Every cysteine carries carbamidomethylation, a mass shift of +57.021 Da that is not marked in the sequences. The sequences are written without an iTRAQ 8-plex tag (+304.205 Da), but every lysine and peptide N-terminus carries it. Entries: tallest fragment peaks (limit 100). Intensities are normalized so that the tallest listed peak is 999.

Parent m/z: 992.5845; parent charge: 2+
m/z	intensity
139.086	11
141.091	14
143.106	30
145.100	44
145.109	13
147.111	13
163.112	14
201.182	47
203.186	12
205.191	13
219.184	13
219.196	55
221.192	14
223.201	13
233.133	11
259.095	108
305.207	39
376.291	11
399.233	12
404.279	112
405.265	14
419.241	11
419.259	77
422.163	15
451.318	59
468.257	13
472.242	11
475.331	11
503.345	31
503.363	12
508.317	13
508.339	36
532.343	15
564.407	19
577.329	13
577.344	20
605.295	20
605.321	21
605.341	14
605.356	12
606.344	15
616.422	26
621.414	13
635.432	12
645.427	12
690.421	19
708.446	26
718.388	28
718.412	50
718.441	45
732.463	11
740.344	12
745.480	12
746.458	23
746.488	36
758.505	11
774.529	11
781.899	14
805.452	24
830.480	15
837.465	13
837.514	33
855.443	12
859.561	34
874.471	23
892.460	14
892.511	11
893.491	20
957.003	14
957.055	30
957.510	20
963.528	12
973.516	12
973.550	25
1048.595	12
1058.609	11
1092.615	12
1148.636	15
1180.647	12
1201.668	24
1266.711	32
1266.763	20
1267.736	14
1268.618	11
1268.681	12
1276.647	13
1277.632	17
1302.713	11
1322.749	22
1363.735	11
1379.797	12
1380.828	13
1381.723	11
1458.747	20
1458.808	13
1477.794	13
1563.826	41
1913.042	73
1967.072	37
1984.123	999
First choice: NWISSVGVESIGK, 0.99
Formula: C75[13C]14H146N22[15N]2O26 | Cleavages seen: 9 of 12 | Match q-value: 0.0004 | Protein's organism: Arachis hypogaea | Measured neutral mass: 1983.154 Da
Annotation: 419.259: b1, 451.318: y1, 508.339: y2, 577.344: a2, 605.341: b2, 621.414: y3, 690.421: a3, 708.446: y4, 718.412: b3, 805.452: b4, 837.514: y5, 874.471: b5-H2O, 973.550: b6-H2O, 1266.711: y10, 1363.735: b10, 1379.797: y11, 1458.808: b11-H2O, 1984.123: p

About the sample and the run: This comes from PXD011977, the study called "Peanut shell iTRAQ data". The sample originates from Arachis hypogaea. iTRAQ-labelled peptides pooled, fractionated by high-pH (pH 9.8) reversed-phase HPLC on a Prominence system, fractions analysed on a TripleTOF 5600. Experimental condition: run type: fraction series; material: shell; extract: high-pH reversed-phase peptide fraction; itraq channels: mixed treatment conditions. Cleavage enzyme: trypsin. Note that the instrument was TripleTOF 5600.